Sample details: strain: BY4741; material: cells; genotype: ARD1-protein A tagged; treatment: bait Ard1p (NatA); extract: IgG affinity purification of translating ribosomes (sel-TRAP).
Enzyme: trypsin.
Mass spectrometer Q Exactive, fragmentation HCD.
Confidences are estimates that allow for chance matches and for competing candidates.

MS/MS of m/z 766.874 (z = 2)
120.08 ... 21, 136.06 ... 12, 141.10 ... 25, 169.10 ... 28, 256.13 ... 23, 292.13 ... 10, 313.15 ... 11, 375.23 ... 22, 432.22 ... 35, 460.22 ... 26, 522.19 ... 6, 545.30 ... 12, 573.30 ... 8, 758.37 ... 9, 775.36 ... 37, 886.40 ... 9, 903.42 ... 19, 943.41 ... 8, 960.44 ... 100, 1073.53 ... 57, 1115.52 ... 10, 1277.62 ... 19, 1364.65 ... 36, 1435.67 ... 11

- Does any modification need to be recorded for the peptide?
  No reportable modification.

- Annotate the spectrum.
  * 375.23 = y3
* 775.36 = y7
* 903.42 = y8
* 960.44 = y9
* 1073.53 = y10
* 1277.62 = y12
* 1364.65 = y13
* 169.10 = b2
* 256.13 = b3
* 313.15 = b4
* 460.22 = b5
* 573.30 = b6
* 758.37 = b8
* 886.40 = y8-NH3
* 141.10 = a2
* 432.22 = a5
* 545.30 = a6
* 292.13 = internal SGF
* 120.08 = imm F

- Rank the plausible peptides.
  PASGFLGQGNNDSIR, very high

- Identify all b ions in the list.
  b2, b3, b4, b5, b6 and b8.

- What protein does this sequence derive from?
  Protein PSP2 (PSP2, P50109), residues 520 to 534.

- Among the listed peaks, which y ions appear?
  y3, y7, y8, y9, y10, y12 and y13.

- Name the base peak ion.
  The m/z 960.44 peak is y9, meaning the last 9 residues (GQGNNDSIR), charge 1+.